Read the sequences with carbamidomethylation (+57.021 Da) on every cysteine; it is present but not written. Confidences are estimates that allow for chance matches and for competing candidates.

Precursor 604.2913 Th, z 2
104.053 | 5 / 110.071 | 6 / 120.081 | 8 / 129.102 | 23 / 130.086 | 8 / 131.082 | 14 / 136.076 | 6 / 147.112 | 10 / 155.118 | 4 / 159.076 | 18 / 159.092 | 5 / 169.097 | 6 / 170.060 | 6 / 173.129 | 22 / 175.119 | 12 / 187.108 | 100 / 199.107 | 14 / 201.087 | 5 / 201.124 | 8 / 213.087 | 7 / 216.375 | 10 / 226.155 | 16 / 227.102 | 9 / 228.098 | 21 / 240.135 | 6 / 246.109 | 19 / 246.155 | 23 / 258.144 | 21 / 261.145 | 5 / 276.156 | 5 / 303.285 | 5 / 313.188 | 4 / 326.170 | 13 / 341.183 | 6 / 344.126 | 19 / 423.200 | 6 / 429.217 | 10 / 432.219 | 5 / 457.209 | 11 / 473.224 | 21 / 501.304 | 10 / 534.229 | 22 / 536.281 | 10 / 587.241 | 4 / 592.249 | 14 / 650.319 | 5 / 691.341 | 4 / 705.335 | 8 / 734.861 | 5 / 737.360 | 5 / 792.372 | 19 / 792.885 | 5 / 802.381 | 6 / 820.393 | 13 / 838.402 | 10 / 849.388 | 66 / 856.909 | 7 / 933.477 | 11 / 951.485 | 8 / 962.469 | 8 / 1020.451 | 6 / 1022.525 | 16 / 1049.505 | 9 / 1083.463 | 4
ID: SASIGSLCADAR
Est. probability: 0.99
PTMs: only the fixed ones
Formula: C47H82N16O19S
Backbone bonds with an ion: 9 of 11
Protein match: Myelin proteolipid protein (PLP1, P60201)
Position in protein: 194-205
Protein's organism: Homo sapiens
Order not fixed by the main ion series: S1-A2, A9-D10
Assignments: y1 at 175.119; y2 at 246.155; y4 at 432.219; y5 at 592.249; y6 at 705.335; y7 at 792.372; y8 at 849.388; y9 at 962.469; y10 at 1049.505; b2 at 159.076; b3 at 246.109; y9-17^2 at 473.224; b3-18 at 228.098; b4-18 at 341.183; a2 at 131.082; int. SIG-18 at 240.135; int. SIG at 258.144

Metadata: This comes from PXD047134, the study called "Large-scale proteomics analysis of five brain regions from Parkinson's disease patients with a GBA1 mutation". The sample analysed here came from Homo sapiens. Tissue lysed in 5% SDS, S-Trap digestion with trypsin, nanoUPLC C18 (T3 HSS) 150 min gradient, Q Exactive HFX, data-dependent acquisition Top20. Experimental condition: material: brain tissue; clinical group: idiopathic Parkinson's disease. Digestion was done with trypsin. Fragmentation used: HCD.